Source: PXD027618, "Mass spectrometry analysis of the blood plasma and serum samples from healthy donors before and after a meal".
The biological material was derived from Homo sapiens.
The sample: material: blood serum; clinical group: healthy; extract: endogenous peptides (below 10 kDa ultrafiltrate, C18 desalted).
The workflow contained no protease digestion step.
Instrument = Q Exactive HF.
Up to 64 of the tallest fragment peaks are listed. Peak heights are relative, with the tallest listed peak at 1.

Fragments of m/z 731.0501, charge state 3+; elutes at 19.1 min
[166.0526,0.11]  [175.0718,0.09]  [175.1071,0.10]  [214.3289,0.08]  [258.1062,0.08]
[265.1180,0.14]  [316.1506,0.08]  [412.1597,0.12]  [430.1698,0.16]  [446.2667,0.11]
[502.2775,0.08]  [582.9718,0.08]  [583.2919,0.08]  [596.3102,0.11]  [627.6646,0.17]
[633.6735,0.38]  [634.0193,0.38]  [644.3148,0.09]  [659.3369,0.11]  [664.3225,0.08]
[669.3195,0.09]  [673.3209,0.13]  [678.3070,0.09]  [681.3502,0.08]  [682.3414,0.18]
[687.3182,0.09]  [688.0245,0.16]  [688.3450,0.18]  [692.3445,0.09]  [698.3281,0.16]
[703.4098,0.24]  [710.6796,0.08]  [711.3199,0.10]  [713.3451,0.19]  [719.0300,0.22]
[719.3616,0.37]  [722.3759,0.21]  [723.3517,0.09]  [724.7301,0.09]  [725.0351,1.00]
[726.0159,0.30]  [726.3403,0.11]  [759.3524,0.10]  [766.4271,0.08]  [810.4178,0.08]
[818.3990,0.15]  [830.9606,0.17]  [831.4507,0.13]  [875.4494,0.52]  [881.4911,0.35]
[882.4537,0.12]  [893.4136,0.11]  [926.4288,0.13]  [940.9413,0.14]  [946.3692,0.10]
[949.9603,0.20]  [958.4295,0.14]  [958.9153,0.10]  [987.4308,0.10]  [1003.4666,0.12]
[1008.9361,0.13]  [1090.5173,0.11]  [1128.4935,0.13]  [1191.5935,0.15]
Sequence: EYHTEKLVTSKGDKELRTG
ID confidence: 0.90
Alternative assignments: none close
PTMs: none | Chemical formula: C94H155N27O33 | Theoretical neutral mass: 2190.1281 Da | Mass error: +0.2 ppm | Intensity explained: 34% | Cleavages seen: 9 of 18 | Source protein: Fibrinogen alpha chain (FGA, P02671) | Residues: 427-445 | Species: Homo sapiens | Precursor neutral mass: 2190.128 Da
Matched peaks:
[166.0526,0.11][unknown]  [175.0718,0.09][unknown]  [175.1071,0.10][unknown]  [214.3289,0.08][unknown]  [258.1062,0.08][unknown]
[265.1180,0.14][a2]  [316.1506,0.08][unknown]  [412.1597,0.12][b3-H2O]  [430.1698,0.16][b3]  [446.2667,0.11][y4]
[502.2775,0.08][y9^2]  [582.9718,0.08][unknown]  [583.2919,0.08][unknown]  [596.3102,0.11][y11^2]  [627.6646,0.17][unknown]
[633.6735,0.38][y17^3]  [634.0193,0.38][unknown]  [644.3148,0.09][unknown]  [659.3369,0.11][unknown]  [664.3225,0.08][unknown]
[669.3195,0.09][unknown]  [673.3209,0.13][unknown]  [678.3070,0.09][unknown]  [681.3502,0.08][unknown]  [682.3414,0.18][unknown]
[687.3182,0.09][unknown]  [688.0245,0.16][unknown]  [688.3450,0.18][unknown]  [692.3445,0.09][unknown]  [698.3281,0.16][unknown]
[703.4098,0.24][y6]  [710.6796,0.08][unknown]  [711.3199,0.10][unknown]  [713.3451,0.19][unknown]  [719.0300,0.22][unknown]
[719.3616,0.37][unknown]  [722.3759,0.21][unknown]  [723.3517,0.09][unknown]  [724.7301,0.09][unknown]  [725.0351,1.00][p-H2O^3]
[726.0159,0.30][unknown]  [726.3403,0.11][unknown]  [759.3524,0.10][unknown]  [766.4271,0.08][y14^2]  [810.4178,0.08][unknown]
[818.3990,0.15][unknown]  [830.9606,0.17][y15^2]  [831.4507,0.13][unknown]  [875.4494,0.52][y8]  [881.4911,0.35][y16^2]
[882.4537,0.12][unknown]  [893.4136,0.11][unknown]  [926.4288,0.13][unknown]  [940.9413,0.14][unknown]  [946.3692,0.10][unknown]
[949.9603,0.20][unknown]  [958.4295,0.14][unknown]  [958.9153,0.10][unknown]  [987.4308,0.10][unknown]  [1003.4666,0.12][unknown]
[1008.9361,0.13][unknown]  [1090.5173,0.11][unknown]  [1128.4935,0.13][unknown]  [1191.5935,0.15][unknown]